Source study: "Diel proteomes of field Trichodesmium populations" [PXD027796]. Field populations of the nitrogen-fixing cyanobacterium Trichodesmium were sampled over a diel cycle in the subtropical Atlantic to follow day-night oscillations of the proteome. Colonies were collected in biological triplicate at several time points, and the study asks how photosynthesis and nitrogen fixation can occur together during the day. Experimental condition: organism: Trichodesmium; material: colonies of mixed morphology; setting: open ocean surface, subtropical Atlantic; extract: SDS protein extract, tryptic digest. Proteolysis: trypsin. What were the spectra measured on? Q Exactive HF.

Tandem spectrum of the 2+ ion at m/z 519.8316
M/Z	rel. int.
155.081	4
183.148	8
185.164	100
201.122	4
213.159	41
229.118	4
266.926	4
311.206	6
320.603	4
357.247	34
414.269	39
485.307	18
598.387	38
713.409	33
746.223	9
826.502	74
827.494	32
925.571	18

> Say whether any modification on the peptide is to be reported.
The answer is no.

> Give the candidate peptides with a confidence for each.
IVIDIAGPIK
Est. probability: 0.99

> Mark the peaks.
185.164 [a2] | 826.502 [y8] | 213.159 [b2] | 414.269 [y4] | 598.387 [y6] | 357.247 [y3] | 713.409 [y7] | 925.571 [y9] | 485.307 [y5] | 155.081 [int. GP] | 229.118 [int. ID] | 201.122 [int. ID-CO]

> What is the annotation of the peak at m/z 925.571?
m/z 925.571: y9, the last 9 residues (VIDIAGPIK), charge 1+.

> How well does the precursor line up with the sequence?
Since the calculated m/z is 519.8315, the error works out to +0.2 ppm.

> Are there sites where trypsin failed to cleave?
None were missed.

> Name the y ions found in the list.
y3, y4, y5, y6, y7, y8 and y9.